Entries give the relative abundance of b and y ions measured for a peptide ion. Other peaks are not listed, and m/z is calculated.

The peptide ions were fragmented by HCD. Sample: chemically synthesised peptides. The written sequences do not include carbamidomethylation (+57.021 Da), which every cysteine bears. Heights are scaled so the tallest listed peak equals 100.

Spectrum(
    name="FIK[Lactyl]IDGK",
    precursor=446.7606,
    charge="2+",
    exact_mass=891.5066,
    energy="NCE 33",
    data=[(147.113, 27, "y1"), (204.134, 69, "y2"), (261.160, 8, "b2"), (316.684, 3, "y5^2"), (319.161, 75, "y3"), (373.226, 4, "y6^2"), (432.245, 40, "y4"), (461.276, 11, "b3"), (632.361, 100, "y5"), (745.445, 26, "y6")]
)

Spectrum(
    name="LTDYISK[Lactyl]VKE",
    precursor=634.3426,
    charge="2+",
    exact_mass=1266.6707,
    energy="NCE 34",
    data=[(148.060, 3, "y1"), (215.139, 48, "b2"), (276.155, 62, "y2"), (330.166, 51, "b3"), (375.224, 29, "y3"), (388.232, 3, "y6^2"), (493.229, 17, "b4"), (575.340, 24, "y4"), (606.313, 3, "b5"), (662.372, 100, "y5"), (775.456, 58, "y6"), (938.519, 42, "y7"), (1053.546, 84, "y8"), (1154.594, 38, "y9")]
)

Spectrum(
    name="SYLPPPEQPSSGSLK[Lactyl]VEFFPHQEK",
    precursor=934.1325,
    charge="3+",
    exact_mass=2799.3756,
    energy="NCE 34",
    data=[(147.113, 41, "y1"), (251.103, 70, "b2"), (404.214, 12, "y3"), (541.273, 19, "y4"), (638.326, 100, "y5"), (785.394, 35, "y6"), (934.967, 85, "b17^2"), (1061.505, 39, "y8"), (1160.573, 50, "y9"), (1170.579, 73, "y20^2"), (1219.105, 27, "y21^2")]
)

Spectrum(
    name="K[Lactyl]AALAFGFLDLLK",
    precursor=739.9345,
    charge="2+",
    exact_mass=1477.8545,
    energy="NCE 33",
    data=[(147.113, 13, "y1"), (260.197, 5, "y2"), (272.160, 38, "b2"), (343.198, 100, "b3"), (373.281, 11, "y3"), (456.282, 7, "b4"), (488.308, 13, "y4"), (601.392, 9, "y5"), (748.460, 8, "y6"), (805.482, 17, "y7"), (952.550, 29, "y8"), (1023.587, 40, "y9"), (1136.671, 16, "y10"), (1207.708, 32, "y11"), (1278.746, 15, "y12")]
)

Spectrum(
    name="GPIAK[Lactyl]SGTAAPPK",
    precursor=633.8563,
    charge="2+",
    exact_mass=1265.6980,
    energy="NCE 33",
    data=[(147.113, 52, "y1"), (155.081, 3, "b2"), (268.166, 9, "b3"), (339.203, 18, "b4"), (341.218, 5, "y3"), (512.277, 15, "b11^2"), (556.819, 27, "y11^2"), (626.351, 14, "b6"), (784.420, 7, "b8"), (1023.547, 6, "b11"), (1112.631, 100, "y11")]
)

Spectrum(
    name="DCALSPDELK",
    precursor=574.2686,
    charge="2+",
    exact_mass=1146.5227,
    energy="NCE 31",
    data=[(147.113, 100, "y1"), (260.197, 25, "y2"), (276.065, 71, "b2"), (347.102, 28, "b3"), (389.239, 18, "y3"), (436.740, 29, "y8^2"), (504.266, 27, "y4"), (547.218, 2, "b5"), (601.319, 42, "y5"), (688.351, 31, "y6"), (801.435, 27, "y7"), (872.472, 46, "y8")]
)

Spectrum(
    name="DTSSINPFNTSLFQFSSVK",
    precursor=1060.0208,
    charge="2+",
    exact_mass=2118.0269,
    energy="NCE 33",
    data=[(147.113, 34, "y1"), (217.082, 92, "b2"), (246.181, 12, "y2"), (304.114, 10, "b3"), (333.213, 18, "y3"), (391.146, 16, "b4"), (420.245, 43, "y4"), (567.314, 46, "y5"), (695.372, 38, "y6"), (751.388, 10, "y13^2"), (842.441, 57, "y7"), (955.525, 26, "y8"), (1042.557, 45, "y9"), (1143.604, 38, "y10"), (1257.647, 39, "y11"), (1404.716, 12, "y12"), (1501.769, 100, "y13"), (1615.812, 30, "y14"), (1728.896, 7, "y15")]
)

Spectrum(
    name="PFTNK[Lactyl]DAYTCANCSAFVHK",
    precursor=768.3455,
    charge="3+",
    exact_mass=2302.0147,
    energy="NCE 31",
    data=[(147.113, 100, "y1"), (245.128, 12, "b2"), (284.172, 46, "y2"), (346.176, 4, "b3"), (423.703, 3, "b7^2"), (460.219, 23, "b4"), (481.729, 3, "y8^2"), (597.263, 9, "y10^2"), (601.346, 11, "y5"), (660.335, 27, "b5"), (688.378, 36, "y6"), (775.362, 35, "b6"), (846.399, 32, "b7"), (922.409, 11, "y15^2"), (979.430, 13, "y16^2"), (1009.463, 10, "b8"), (1010.432, 10, "b17^2"), (1078.962, 17, "b18^2"), (1103.488, 4, "y18^2"), (1110.510, 4, "b9"), (1193.519, 2, "y10"), (1341.578, 4, "b11"), (1457.630, 6, "y12")]
)

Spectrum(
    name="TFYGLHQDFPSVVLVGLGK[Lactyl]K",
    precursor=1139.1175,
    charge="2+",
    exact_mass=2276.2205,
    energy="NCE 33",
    data=[(147.113, 10, "y1"), (249.123, 15, "b2"), (347.229, 30, "y2"), (404.250, 56, "y3"), (412.187, 4, "b3"), (469.208, 15, "b4"), (517.334, 20, "y4"), (574.356, 100, "y5"), (582.292, 5, "b5"), (603.783, 1, "b10^2"), (647.299, 4, "b11^2"), (673.424, 38, "y6"), (696.833, 4, "b12^2"), (719.351, 24, "b6"), (746.367, 6, "b13^2"), (786.508, 31, "y7"), (802.909, 1, "b14^2"), (847.410, 19, "b7"), (848.475, 10, "y15^2"), (885.577, 16, "y8"), (933.528, 2, "y17^2"), (962.437, 37, "b8"), (984.645, 3, "y9"), (1015.060, 4, "y18^2"), (1071.677, 4, "y10"), (1109.505, 43, "b9"), (1168.730, 36, "y11"), (1206.558, 2, "b10"), (1293.590, 7, "b11"), (1315.798, 14, "y12"), (1392.658, 16, "b12"), (1430.825, 16, "y13"), (1491.727, 19, "b13"), (1558.884, 11, "y14"), (1604.811, 9, "b14"), (1695.943, 6, "y15"), (1703.879, 7, "b15"), (1760.901, 3, "b16"), (1866.048, 1, "y17"), (1873.985, 2, "b17")]
)

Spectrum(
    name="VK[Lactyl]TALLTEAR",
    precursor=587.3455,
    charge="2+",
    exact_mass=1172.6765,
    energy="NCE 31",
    data=[(175.119, 11, "y1"), (246.156, 11, "y2"), (293.184, 1, "b5^2"), (300.192, 38, "b2"), (349.726, 1, "b6^2"), (351.711, 1, "y6^2"), (375.199, 4, "y3"), (401.239, 6, "b3"), (472.277, 3, "b4"), (476.246, 9, "y4"), (537.811, 3, "y9^2"), (585.361, 1, "b5"), (589.330, 11, "y5"), (698.445, 1, "b6"), (702.414, 12, "y6"), (773.452, 25, "y7"), (874.499, 100, "y8"), (1074.615, 2, "y9")]
)

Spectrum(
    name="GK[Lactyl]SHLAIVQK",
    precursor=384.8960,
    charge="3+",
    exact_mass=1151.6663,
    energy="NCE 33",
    data=[(147.113, 66, "y1"), (173.092, 9, "b3^2"), (244.166, 15, "y4^2"), (258.145, 100, "b2"), (275.171, 44, "y2"), (374.240, 55, "y3"), (404.756, 12, "y7^2"), (482.236, 46, "b4"), (487.324, 34, "y4"), (558.361, 25, "y5"), (595.320, 24, "b5"), (666.357, 60, "b6"), (671.445, 29, "y6"), (779.441, 24, "b7")]
)